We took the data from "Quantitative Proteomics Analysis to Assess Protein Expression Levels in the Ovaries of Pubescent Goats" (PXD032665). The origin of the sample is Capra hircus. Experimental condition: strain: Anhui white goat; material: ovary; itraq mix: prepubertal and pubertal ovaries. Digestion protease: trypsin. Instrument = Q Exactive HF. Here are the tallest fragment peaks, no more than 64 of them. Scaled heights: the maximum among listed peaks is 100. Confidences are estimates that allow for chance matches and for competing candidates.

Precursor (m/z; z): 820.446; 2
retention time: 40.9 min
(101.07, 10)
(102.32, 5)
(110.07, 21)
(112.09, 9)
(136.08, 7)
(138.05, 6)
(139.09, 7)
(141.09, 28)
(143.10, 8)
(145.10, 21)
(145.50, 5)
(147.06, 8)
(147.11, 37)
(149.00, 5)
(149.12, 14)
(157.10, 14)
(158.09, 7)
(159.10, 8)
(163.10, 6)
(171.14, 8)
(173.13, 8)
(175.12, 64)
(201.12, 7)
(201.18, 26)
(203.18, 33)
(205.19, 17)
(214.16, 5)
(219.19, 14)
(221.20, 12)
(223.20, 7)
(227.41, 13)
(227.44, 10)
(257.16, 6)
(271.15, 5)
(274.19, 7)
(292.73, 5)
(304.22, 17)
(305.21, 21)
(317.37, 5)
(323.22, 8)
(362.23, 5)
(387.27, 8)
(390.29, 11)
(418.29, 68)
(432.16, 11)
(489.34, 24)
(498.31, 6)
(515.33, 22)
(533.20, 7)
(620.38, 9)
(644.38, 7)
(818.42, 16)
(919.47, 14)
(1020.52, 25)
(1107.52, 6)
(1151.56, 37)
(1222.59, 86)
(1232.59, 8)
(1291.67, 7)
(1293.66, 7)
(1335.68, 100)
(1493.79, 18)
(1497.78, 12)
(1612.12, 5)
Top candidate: [+304.2054]-IAMTTC[+71.0371]EQIVR, 0.90
Mods: an iTRAQ 8-plex tag on the N-terminus and propionamide on C6
Formula: C62[13C]7H122N19[15N]O21S2
Explained intensity: 41%
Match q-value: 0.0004
Protein: CCR4-NOT transcription complex subunit 1 (CNOT1, A0A452E3Z9)
Organism: Capra hircus
Measured neutral mass: 1638.877 Da
Order not fixed by the main ion series: none
Labelled peaks:
- 101.07: immonium Q
- 112.09: immonium R-NH3
- 158.09: y1-NH3
- 175.12: y1
- 257.16: y2-NH3
- 274.19: y2
- 387.27: y3
- 418.29: b1
- 489.34: b2
- 498.31: y4-NH3
- 515.33: y4
- 533.20: int(TC[+71.0371]EQ)
- 620.38: b3
- 644.38: y5
- 818.42: y6
- 919.47: y7
- 1020.52: y8
- 1151.56: y9
- 1222.59: y10